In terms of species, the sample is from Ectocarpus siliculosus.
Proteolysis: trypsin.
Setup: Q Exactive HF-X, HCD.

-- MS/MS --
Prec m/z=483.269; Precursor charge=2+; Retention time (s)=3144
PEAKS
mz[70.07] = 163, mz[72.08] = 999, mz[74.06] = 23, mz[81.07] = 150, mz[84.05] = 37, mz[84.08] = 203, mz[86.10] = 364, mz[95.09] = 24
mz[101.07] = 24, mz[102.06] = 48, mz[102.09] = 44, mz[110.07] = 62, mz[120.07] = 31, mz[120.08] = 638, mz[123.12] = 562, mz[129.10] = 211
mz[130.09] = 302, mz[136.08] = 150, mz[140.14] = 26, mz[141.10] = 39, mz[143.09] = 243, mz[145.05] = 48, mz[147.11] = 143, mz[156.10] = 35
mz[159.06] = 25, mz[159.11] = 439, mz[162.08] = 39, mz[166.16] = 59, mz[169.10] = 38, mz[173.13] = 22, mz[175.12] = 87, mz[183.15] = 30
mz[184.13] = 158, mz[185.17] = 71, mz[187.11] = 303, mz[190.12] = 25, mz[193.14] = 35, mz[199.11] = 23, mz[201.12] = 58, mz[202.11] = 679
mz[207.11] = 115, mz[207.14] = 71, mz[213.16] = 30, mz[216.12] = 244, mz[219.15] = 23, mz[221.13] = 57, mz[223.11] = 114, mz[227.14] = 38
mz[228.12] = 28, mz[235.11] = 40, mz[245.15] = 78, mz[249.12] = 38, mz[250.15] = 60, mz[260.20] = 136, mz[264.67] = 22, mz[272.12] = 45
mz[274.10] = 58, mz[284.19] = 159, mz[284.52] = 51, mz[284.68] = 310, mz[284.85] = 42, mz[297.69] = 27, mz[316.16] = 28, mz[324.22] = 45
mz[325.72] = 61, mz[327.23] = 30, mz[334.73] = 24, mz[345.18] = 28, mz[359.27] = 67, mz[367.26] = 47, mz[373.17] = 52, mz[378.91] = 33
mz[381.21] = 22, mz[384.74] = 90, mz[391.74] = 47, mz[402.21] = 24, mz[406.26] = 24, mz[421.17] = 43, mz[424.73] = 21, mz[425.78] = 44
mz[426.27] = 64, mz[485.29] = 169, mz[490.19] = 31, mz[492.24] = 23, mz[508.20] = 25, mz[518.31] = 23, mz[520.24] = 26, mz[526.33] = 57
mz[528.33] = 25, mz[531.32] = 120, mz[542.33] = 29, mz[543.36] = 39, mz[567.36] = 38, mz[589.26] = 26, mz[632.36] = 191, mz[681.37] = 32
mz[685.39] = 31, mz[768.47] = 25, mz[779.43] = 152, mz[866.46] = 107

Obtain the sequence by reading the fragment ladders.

Neutral precursor mass: 964.523 Da, from m/z 483.269 at charge 2+.

y ions, from the C-terminus, starting at water plus a proton (19.018):
y1 147.11: +128.09 = K
y2 260.20: +113.09 = L/I
y3 359.27: +99.07 = V
y5 531.32: +172.05 = a gap (could be D + G, in either order)
y6 632.36: +101.04 = T
y7 779.43: +147.07 = F
y8 866.46: +87.03 = S
The gap from the last y ion to the whole peptide (MH+) is 99.07, which corresponds to V

The b series goes from the N-terminus, and its starting value is a proton (1.007):
b2 187.11: +186.10 = a gap (could be S + V, in either order)
b ion 492.24: +305.13 = a gap, left open

From b 492.24, y 531.32 and the neutral mass: 57.02 = G
From b 492.24, y 359.27 and the neutral mass: 115.03 = D

VSFTGDVLK is the matched peptide, and its calculated mass is 964.523 Da. The masses do not tell L from I, so that choice is not read from the ladders.

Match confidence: confident
Fragment matches:
147.11  y1
260.20  y2
359.27  y3
531.32  y5
632.36  y6
779.43  y7
866.46  y8
187.11  b2
492.24  b5
129.10  y1-H2O
130.09  y1-NH3
381.21  y7-H2O 2+
424.73  y8-H2O 2+
169.10  b2-H2O
316.16  b3-H2O
589.26  b6-H2O
159.11  a2
272.12  int(GDV)
274.10  int(TGD)
373.17  int(TGDV)
421.17  int(FTGD)
72.08  immonium V
74.06  immonium T
84.08  immonium K-NH3
86.10  immonium L/I
120.08  immonium F